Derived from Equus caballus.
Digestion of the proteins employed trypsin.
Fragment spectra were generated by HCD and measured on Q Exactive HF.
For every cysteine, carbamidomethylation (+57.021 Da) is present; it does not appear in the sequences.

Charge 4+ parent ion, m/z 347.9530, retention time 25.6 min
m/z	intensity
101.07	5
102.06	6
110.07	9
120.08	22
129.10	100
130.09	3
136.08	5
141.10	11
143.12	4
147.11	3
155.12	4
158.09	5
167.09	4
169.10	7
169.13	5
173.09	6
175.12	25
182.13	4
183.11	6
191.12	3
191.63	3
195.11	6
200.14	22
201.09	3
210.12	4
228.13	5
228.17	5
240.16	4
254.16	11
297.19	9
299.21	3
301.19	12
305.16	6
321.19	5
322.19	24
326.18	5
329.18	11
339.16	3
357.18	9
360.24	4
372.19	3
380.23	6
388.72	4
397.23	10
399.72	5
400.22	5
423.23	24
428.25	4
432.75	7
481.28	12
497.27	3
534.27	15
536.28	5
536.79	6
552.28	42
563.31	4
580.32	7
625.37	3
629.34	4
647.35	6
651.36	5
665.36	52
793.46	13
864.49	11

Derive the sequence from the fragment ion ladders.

The neutral mass of the precursor (m/z 347.9530, 4+) is 1387.783 Da.

The y series is read from the C-terminus and starts from water plus a proton (19.018):
y1 175.12: +156.10 = R
y2 322.19: +147.07 = F
y3 423.23: +101.04 = T
y4 552.28: +129.05 = E
y5 665.36: +113.08 = L/I
y6 793.46: +128.10 = K
y7 864.49: +71.03 = A
Subtract the last y ion from the whole peptide (MH+): 524.30 = unidentified residues

For the b series, read from the N-terminus and start from a proton (1.007):
b2 228.17: +227.16 = a gap that may be K + V (this step gives no order)
b3 299.21: +71.04 = A
b4 428.25: +129.04 = E

b 428.25 plus y 864.49 differs from the neutral mass plus two protons by 97.06 = P

Result: {227.16}AEPAKLETFR, incomplete where a mass is shown. Leu and Ile weigh the same, so both are written L.

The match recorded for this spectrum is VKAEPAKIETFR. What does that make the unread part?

VK weighs 227.163, for the gap of 227.16.
The whole peptide comes to 1387.782 Da, against 1387.783 measured.

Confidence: high
Annotated peaks: 175.12 y1 | 322.19 y2 | 423.23 y3 | 552.28 y4 | 665.36 y5 | 793.46 y6 | 397.23 y6++ | 864.49 y7 | 432.75 y7++ | 481.28 y8++ | 321.19 y8+++ | 228.17 b2 | 299.21 b3 | 428.25 b4 | 158.09 y1-NH3 | 305.16 y2-NH3 | 534.27 y4-H2O | 647.35 y5-H2O | 388.72 y6-NH3++ | 536.79 y9-H2O++ | 141.10 b3-H2O++ | 169.10 internal PA | 173.09 internal AE-CO | 200.14 internal KA | 201.09 internal AE | 297.19 internal PAK | 329.18 internal KAE | 102.06 imm(E) | 120.08 imm(F)